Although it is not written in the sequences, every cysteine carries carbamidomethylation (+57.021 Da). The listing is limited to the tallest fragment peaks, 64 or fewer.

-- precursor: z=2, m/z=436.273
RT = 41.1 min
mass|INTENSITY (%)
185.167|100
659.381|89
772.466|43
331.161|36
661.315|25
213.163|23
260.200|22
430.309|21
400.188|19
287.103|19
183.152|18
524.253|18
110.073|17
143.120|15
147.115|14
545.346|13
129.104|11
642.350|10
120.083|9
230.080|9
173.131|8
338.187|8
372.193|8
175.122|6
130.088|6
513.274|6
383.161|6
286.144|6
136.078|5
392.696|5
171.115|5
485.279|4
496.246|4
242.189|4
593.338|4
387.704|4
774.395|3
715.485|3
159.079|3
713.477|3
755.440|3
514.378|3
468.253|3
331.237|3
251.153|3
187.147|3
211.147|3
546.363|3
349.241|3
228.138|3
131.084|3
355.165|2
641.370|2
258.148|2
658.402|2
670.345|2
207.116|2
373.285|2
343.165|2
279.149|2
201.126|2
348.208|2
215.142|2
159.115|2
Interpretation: VLNDGILK (confidence 99%)
Elemental formula: C39H70N10O12
Intensity explained: 62%
Backbone bonds with an ion: 6 of 7
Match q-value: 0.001
Organism: Brochothrix thermosphacta
Residues whose order the peaks leave open: N3-D4
Explained peaks: 129.104 y1-H2O | 130.088 y1-NH3 | 143.120 internal GI-CO | 147.115 y1 | 171.115 internal GI | 185.167 a2 | 213.163 b2 | 228.138 internal LN | 230.080 internal ND | 242.189 y2-H2O | 260.200 y2 | 286.144 internal DGI | 287.103 internal NDG | 343.165 internal LND | 373.285 y3 | 400.188 internal LNDG | 430.309 y4 | 641.370 y6-H2O | 642.350 y6-NH3 | 659.381 y6 | 755.440 y7-NH3 | 772.466 y7

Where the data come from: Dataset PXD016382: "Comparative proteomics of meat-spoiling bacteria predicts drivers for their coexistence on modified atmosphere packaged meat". Conditions of this sample: material: bacterial cells; medium: meat simulation medium; time: exponential growth phase. Digestion enzyme: trypsin. Mass spectrometer: Q Exactive HF-X. Fragmentation method: HCD.